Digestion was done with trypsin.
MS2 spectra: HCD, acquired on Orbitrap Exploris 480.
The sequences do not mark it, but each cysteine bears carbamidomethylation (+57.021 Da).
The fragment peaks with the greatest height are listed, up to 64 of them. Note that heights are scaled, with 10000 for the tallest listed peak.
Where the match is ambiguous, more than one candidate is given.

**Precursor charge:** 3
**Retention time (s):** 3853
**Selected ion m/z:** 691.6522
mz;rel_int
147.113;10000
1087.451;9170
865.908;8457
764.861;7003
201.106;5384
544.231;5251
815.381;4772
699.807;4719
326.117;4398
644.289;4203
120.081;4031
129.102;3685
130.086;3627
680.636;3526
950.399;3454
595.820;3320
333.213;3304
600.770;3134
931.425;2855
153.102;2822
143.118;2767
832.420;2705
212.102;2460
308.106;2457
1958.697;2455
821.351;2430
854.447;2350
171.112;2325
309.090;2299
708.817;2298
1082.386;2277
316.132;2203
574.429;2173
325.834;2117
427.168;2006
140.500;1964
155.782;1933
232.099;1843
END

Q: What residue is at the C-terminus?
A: Lysine, symbol K.

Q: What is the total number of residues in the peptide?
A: Peptide length = 18 residues.

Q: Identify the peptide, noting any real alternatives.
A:
1. NPMTTLQSIHEDEDESVK (confidence 99%)

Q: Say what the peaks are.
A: 147.11: y1, 333.21: y3, 821.35: y7, 950.40: y8, 1087.45: y9, 544.23: y9++, 600.77: y10++, 644.29: y11++, 764.86: y13++, 815.38: y14++, 865.91: y15++, 931.43: y16++, 212.10: b2, 129.10: y1-H2O, 130.09: y1-NH3, 699.81: y12-NH3++, 326.12: b3-NH3, 427.17: b4-NH3